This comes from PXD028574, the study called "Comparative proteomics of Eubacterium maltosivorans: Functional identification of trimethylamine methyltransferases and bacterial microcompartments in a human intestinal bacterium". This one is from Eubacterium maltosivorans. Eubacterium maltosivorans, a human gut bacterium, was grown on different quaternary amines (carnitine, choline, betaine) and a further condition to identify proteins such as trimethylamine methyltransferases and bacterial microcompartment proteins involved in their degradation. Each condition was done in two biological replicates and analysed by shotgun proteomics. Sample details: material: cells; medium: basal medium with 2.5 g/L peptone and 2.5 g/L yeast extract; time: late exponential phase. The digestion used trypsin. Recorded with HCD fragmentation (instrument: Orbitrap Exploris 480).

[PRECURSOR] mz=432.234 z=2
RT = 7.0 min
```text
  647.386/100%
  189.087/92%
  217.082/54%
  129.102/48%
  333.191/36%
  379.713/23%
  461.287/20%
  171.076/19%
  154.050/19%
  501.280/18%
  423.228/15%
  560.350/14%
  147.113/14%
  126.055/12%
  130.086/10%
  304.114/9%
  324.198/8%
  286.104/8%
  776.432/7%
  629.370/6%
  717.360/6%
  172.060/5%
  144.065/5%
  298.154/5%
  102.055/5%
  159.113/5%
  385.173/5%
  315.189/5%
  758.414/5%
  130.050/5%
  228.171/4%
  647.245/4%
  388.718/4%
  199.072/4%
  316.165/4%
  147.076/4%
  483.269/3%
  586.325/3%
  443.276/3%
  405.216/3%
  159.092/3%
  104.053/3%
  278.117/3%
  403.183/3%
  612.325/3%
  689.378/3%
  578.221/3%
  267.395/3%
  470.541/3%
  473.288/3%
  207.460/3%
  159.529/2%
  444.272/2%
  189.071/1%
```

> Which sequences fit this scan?
SESVKWK (confidence 99%)

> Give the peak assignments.
147.11,y1
333.19,y2
461.29,y3
560.35,y4
647.39,y5
324.20,y5(2+)
776.43,y6
388.72,y6(2+)
217.08,b2
304.11,b3
403.18,b4
717.36,b6
129.10,y1-18
130.09,y1-17
316.17,y2-17
443.28,y3-18
629.37,y5-18
315.19,y5-18(2+)
758.41,y6-18
379.71,y6-18(2+)
199.07,b2-18
286.10,b3-18
385.17,b4-18
189.09,a2
423.23,parent-18(2+)
228.17,int(VK)
501.28,int(SVKW)
102.06,E immonium
159.09,W immonium